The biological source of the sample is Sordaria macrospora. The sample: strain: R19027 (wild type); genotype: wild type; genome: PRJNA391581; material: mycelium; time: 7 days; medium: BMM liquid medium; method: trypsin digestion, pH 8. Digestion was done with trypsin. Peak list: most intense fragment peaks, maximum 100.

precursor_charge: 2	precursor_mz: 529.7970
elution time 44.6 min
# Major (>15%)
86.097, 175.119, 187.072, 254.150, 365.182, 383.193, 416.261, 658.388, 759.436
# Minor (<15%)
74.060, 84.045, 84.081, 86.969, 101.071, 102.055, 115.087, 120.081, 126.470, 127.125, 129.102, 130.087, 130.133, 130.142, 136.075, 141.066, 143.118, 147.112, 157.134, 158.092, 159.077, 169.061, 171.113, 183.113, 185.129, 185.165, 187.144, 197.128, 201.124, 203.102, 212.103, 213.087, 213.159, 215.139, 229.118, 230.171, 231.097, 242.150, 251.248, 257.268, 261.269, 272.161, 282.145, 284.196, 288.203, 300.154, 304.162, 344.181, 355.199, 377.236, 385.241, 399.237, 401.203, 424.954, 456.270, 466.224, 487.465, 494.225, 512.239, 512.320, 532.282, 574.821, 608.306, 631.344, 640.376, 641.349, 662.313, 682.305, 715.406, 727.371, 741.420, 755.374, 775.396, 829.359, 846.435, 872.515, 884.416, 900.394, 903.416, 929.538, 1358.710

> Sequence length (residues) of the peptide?
It contains 9 residues.

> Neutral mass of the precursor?
Applying (m/z − 1.00728) × 2 yields 1057.579 Da.

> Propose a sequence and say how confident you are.
EGITELQLR (99%)

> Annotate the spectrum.
y1 (175.119), y2 (288.203), y3 (416.261), y5 (658.388), y6 (759.436), y7 (872.515), y8 (929.538), b2 (187.072), b3 (300.154), b4 (401.203), y1-NH3 (158.092), y3-NH3 (399.237), y4-NH3 (512.320), y5-H2O (640.376), y6-H2O (741.420), y8-H2O++ (456.270), b2-H2O (169.061), b3-H2O (282.145), b4-H2O (383.193), b5-H2O (512.239), a1 (102.055), a2 (159.077), a3 (272.161), internal-GI-CO (143.118), internal-GI (171.113), internal-IT-CO (187.144), internal-IT-H2O (197.128), internal-TE-CO (203.102), internal-TE-H2O (213.087), internal-IT (215.139), internal-TE (231.097), internal-LQ (242.150), internal-ITE (344.181), T immonium (74.060), E-H2O immonium (84.045), L/I immonium (86.097), Q immonium (101.071)

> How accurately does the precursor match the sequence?
Error +2.5 ppm vs. calculated m/z 529.7957.

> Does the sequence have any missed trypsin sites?
The peptide contains none.

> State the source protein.
Uncharacterized protein (SMACR_09052, A0A8S8ZI21), residues 654 to 662.

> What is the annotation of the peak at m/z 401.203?
m/z 401.203 is labelled b4, which refers to the first 4 residues (EGIT), charge 1+.